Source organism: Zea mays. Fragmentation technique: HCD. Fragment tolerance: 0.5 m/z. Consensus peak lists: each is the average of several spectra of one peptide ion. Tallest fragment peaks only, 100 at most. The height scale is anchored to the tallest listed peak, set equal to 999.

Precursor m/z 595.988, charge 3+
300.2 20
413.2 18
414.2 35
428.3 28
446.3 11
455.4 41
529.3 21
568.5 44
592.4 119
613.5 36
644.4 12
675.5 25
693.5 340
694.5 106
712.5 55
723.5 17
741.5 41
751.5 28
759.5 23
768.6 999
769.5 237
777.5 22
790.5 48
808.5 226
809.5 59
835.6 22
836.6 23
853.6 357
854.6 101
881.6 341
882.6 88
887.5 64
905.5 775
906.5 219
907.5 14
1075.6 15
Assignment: RLAAAIDGLPDTGGPSFK, strong
Modified residues: none; Calculated monoisotopic mass: 1784.9421 Da; Matched intensity: 80%; Cleavages seen: 6 of 17
Peak identities:
| m/z | ion |
|---|---|
| 768.6 | b8 |
| 905.5 | y9 |
| 881.6 | b9 |
| 693.5 | y7 |
| 769.5 | b8 iso1 |
| 808.5 | y8 |
| 906.5 | y9 iso1 |
| 592.4 | y6 |
| 882.6 | b9 iso1 |
| 887.5 | y9-H2O |
| 809.5 | y8 iso1 |
| 790.5 | y8-H2O |
| 568.5 | a6 |
| 455.4 | a5 |
| 751.5 | b8-NH3 |
| 675.5 | y7-H2O |
| 529.3 | y11-H2O^2 |
| 1075.6 | y11 |